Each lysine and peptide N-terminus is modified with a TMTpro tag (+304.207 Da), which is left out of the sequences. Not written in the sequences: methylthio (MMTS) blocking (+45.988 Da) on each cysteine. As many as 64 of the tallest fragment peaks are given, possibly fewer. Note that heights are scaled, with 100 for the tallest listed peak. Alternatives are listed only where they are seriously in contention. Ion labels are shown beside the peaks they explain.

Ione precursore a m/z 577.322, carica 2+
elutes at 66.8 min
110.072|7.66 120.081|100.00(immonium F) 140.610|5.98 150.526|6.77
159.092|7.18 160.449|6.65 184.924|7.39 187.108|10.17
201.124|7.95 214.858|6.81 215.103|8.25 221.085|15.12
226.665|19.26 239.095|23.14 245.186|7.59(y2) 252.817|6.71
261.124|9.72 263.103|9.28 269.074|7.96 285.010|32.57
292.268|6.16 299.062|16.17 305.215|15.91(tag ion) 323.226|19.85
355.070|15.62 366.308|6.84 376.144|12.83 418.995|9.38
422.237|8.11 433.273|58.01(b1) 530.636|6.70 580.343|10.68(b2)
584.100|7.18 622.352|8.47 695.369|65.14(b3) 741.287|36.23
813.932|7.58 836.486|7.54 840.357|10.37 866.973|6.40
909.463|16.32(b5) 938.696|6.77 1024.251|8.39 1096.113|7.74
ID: QFDVDIL
Estimated confidence: 80%
Measured neutral mass: 1152.629 Da

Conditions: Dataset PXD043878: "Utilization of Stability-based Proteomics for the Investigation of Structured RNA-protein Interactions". Derived from Homo sapiens. Experimental condition: strain: LNCaP; material: nuclear lysate. Proteins were cut into peptides with trypsin. The instrument in this experiment was Orbitrap Exploris 480; ions were fragmented by HCD.